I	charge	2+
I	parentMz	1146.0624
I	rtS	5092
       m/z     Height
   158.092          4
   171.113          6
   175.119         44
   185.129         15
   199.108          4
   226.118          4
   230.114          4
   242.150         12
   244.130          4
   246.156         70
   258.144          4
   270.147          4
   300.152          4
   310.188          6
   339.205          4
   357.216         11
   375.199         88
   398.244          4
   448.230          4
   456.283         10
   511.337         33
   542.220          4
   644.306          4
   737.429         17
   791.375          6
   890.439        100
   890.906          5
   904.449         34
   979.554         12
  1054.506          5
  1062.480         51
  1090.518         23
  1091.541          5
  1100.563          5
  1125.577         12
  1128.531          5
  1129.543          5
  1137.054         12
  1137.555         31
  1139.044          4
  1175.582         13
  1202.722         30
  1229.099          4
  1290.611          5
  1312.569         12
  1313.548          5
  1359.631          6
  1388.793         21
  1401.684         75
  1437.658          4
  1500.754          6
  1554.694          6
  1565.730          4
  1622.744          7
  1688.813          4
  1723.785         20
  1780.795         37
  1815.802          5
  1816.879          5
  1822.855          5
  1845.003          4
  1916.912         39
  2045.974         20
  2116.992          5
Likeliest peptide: AIGLRPELEC[Carbamidomethyl]FDVGMIDEAR
Probability correct: 99%
Runners-up: none found
Mods: carbamidomethylation on C10
Theoretical neutral mass: 2290.1086 Da
Precursor mass error: +0.7 ppm
Explained intensity: 65%
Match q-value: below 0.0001
Source protein: 3-keto-5-aminohexanoate cleavage protein (MXAN_4384, Q1D466)
Residues: 139-158
Species: Myxococcus xanthus
Observed mass: 2290.110 Da
Order not shown by the fragments: A1-I2, L4-R5, P6-E7, L8-E9, C10-D12, G14-M15, I16-D17
Matched peaks: 175.119 -> y1, 246.156 -> y2, 375.199 -> y3, 791.375 -> y7, 890.439 -> y8, 1312.569 -> y11, 1554.694 -> y13, 1780.795 -> y15, 890.906 -> y15^2, 185.129 -> b2, 242.150 -> b3, 511.337 -> b5, 737.429 -> b7, 979.554 -> b9, 1401.684 -> b12, 1500.754 -> b13, 1688.813 -> b15, 1916.912 -> b17, 2045.974 -> b18, 2116.992 -> b19, 158.092 -> y1-NH3, 1137.054 -> precursor-H2O^2, 1137.555 -> precursor-NH3^2, 171.113 -> int. IG

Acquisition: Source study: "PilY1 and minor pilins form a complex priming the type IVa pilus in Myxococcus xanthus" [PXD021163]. Source species: Myxococcus xanthus DK 1622. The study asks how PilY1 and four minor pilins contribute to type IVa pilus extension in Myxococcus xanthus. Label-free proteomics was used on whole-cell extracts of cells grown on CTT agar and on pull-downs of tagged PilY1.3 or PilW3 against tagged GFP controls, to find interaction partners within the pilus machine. The sample: strain: DK1622 derivative. The proteins had been digested by trypsin. Acquired on Q Exactive.